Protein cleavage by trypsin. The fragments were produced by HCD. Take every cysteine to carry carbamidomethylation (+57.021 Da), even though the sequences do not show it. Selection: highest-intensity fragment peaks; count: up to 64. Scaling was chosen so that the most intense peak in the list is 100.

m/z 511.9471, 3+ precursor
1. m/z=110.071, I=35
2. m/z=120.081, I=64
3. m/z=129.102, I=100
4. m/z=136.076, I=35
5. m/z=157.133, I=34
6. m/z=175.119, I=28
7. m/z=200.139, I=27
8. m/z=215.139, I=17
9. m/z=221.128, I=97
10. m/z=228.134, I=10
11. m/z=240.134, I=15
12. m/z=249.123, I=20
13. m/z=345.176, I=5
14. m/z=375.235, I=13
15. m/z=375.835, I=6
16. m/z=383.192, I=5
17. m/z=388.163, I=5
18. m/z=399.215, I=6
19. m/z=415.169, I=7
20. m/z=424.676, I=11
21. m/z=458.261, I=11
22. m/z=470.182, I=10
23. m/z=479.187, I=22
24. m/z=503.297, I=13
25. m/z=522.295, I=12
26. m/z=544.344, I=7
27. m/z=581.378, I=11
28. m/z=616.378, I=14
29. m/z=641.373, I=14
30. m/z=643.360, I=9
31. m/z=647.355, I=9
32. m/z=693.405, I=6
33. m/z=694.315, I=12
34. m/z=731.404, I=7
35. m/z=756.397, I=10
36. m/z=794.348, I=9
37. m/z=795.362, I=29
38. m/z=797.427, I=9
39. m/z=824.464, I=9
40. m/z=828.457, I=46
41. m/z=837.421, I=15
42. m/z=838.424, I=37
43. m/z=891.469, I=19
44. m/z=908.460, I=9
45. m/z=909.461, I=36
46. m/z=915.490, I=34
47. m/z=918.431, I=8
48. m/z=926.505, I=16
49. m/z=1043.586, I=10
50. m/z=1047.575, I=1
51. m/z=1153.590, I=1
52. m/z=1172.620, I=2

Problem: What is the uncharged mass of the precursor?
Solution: 1532.819 Da, obtained as 3 × (m/z − 1.00728).

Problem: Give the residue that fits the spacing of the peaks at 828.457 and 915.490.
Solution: The match is serine (S): gap 87.033, residue mass 87.032.

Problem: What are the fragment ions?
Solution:
m/z 175.119: y1 +R
m/z 375.235: y3 +SL
m/z 503.297: y4 +Q
m/z 616.378: y5 +L
m/z 731.404: y6 +D
m/z 828.457: y7 +P
m/z 915.490: y8 +S
m/z 1043.586: y9 +K
m/z 522.295: y9 2+
m/z 1172.620: y10 +E
m/z 643.360: y11 2+ +L
m/z 249.123: b2 +TF
m/z 345.176: b6-NH3 2+
m/z 221.128: a2
m/z 458.261: LEKS internal
m/z 120.081: immonium F

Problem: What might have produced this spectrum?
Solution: TFLEKSPDLQSLR (very strong, 99%)

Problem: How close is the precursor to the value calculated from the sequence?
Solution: Against the calculated m/z of 511.9472, the error is -0.3 ppm.

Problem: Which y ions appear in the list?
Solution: y1, y3, y4, y5, y6, y7, y8, y9, y10 and y11.

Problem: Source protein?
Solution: Protein unc-13 homolog A (UNC13A, Q9UPW8), residues 1483 to 1495; the same sequence is also encoded elsewhere (other genes: 1).

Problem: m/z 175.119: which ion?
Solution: The peak at m/z 175.119 is y1: the last residue (R), charge 1+.